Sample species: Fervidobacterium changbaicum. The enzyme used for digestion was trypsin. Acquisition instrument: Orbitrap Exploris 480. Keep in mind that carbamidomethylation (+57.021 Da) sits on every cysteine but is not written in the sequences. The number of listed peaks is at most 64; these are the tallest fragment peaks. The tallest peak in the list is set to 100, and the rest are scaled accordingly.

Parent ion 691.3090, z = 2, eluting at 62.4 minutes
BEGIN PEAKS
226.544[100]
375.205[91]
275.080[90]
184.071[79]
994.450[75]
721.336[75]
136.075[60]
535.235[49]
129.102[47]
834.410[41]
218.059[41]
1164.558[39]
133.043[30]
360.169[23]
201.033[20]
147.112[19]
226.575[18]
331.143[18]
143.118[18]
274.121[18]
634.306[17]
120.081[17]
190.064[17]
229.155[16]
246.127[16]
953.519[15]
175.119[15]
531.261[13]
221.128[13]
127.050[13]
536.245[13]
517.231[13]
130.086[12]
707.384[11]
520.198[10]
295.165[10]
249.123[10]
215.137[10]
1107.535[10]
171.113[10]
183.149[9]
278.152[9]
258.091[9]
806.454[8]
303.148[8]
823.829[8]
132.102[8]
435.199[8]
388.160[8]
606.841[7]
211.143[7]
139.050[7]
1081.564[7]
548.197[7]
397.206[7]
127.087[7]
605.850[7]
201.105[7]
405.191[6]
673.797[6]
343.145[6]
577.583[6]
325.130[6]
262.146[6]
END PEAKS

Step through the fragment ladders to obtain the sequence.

Precursor m/z 691.3090, charge 2+, neutral mass 1380.603 Da.

y series, read from the C-terminus, starting from water plus a proton (19.018):
y1 147.112: +128.094 = K
y2 278.152: +131.040 = M
y3 375.205: +97.053 = P
y4 535.235: +160.030 = C(+57.02)
y5 634.306: +99.071 = V
y6 721.336: +87.030 = S
y7 834.410: +113.074 = L/I
y8 994.450: +160.040 = C(+57.02)
y9 1107.535: +113.085 = L/I
y10 1164.558: +57.023 = G
How far from the last y ion to MH+? 217.05 = a gap (could be C(+57.02) + G, in either order)

b ladder from the N-terminus, baseline proton = 1.007:
b2 218.059: +217.052 = a gap (could be C(+57.02) + G, in either order)
b3 275.080: +57.021 = G
b4 388.160: +113.080 = L/I
b5 548.197: +160.037 = C(+57.02)

That gives [gap 217.052]GLCLSVCPMK; these steps do not settle the rest. L = Leu or Ile.

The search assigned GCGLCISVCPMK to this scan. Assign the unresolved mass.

217.052: GC[Carbamidomethyl], 217.052 by calculation
The peptide's calculated mass is 1380.602 Da.

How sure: 0.99
Assigned peaks:
- 129.102: y(1)-H2O
- 130.086: y(1)-NH3
- 133.043: imm(C(cam))
- 143.118: internal GL-CO
- 147.112: y(1)
- 171.113: internal GL
- 190.064: a(2)
- 218.059: b(2)
- 246.127: internal LC-CO
- 258.091: internal CP
- 274.121: internal LC
- 275.080: b(3)
- 278.152: y(2)
- 331.143: internal CGL
- 360.169: a(4)
- 375.205: y(3)
- 388.160: b(4)
- 520.198: a(5)
- 535.235: y(4)
- 548.197: b(5)
- 634.306: y(5)
- 721.336: y(6)
- 834.410: y(7)
- 994.450: y(8)
- 1107.535: y(9)
- 1164.558: y(10)